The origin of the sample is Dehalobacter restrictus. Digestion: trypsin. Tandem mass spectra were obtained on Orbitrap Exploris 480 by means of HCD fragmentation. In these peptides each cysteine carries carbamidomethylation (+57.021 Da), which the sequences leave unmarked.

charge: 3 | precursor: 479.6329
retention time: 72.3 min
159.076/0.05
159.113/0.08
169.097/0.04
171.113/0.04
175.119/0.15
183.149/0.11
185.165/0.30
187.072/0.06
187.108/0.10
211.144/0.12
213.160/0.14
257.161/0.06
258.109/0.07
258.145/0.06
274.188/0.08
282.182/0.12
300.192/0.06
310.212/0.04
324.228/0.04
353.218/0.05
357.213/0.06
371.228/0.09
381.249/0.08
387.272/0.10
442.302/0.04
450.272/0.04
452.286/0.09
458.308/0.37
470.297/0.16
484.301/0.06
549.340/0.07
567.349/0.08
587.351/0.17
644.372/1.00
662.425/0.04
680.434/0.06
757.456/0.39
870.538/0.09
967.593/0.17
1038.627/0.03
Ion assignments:
175.12  y1+ +R
274.19  y2+ +V
387.27  y3+ +I
458.31  y4+ +A
587.35  y5+ +E
644.37  y6+ +G
757.46  y7+ +L
870.54  y8+ +L
967.59  y9+ +P
484.30  y9++
1038.63  y10+ +A
213.16  b2+ +VL
300.19  b3+ +S
470.30  b5+ +VA
567.35  b6+ +P
680.43  b7+ +L
257.16  y2-NH3+
282.18  b3-H2O+
381.25  b4-H2O+
452.29  b5-H2O+
549.34  b6-H2O+
662.43  b7-H2O+
185.17  a2+
442.30  a5+
159.08  int. GE-CO
159.11  int. SV-CO
169.10  int. AP
171.11  int. VA
183.15  int. PL-CO
187.07  int. GE
187.11  int. SV
211.14  int. PL
258.11  int. GEA
258.15  int. SVA
324.23  int. PLL
371.23  int. LSVA
Top candidate: VLSVAPLLGEAIVR
Match probability: 99%
Competing matches: none in contention
Formula: C66H117N17O18
Monoisotopic mass: 1435.8762 Da
Mass error: +0.4 ppm
Bond coverage: 12 of 13
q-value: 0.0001
Protein's organism: Dehalobacter restrictus
Residues whose order the peaks leave open: V1-L2